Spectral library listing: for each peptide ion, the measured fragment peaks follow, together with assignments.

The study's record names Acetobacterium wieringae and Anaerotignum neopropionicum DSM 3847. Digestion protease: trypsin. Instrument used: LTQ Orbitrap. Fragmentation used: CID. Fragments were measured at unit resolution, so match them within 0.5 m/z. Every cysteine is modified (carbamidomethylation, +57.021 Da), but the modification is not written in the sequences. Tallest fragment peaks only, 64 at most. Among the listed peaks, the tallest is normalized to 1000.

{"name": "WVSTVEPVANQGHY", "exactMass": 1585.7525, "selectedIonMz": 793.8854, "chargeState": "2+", "peak_mz": [258.1,262.2,286.1,377.3,385.2,456.2,474.2,492.2,513.8,537.1,545.3,555.1,567.3,573.3,582.3,585.2,591.2,618.5,639.4,640.4,642.4,651.4,666.3,675.8,684.4,685.3,688.4,689.4,702.3,705.3,750.5,766.9,767.8,768.4,769.4,775.4,776.3,784.3,785.1,801.2,818.4,819.6,880.4,881.5,882.6,885.5,913.4,930.2,947.1,995.6,996.5,1014.5,1077.3,1094.3,1109.5,1113.6,1209.5,1214.5,1238.5,1239.6,1301.6,1324.3,1325.3,1367.6], "rel_int": [66,102,80,81,41,43,44,160,80,120,37,90,41,147,57,38,48,78,411,54,46,84,120,49,272,42,114,142,137,51,66,42,63,868,163,96,385,81,185,111,169,46,36,169,47,1000,40,193,106,181,207,846,88,70,239,108,47,124,151,56,506,68,44,43], "label": ["a2","","b2","","","b4-H2O","b4","","","","a5","b5-H2O","","b5","","","","","","","","y12 2+","","","b6-H2O","b6-H2O iso1","","y6","b6","","","","","","","","","","prec-H2O 2+","","","","b8-H2O","","","y8","","","","","y9-H2O","y9","","","","y10","","y11","","","y12","","",""]}
P(correct): 0.99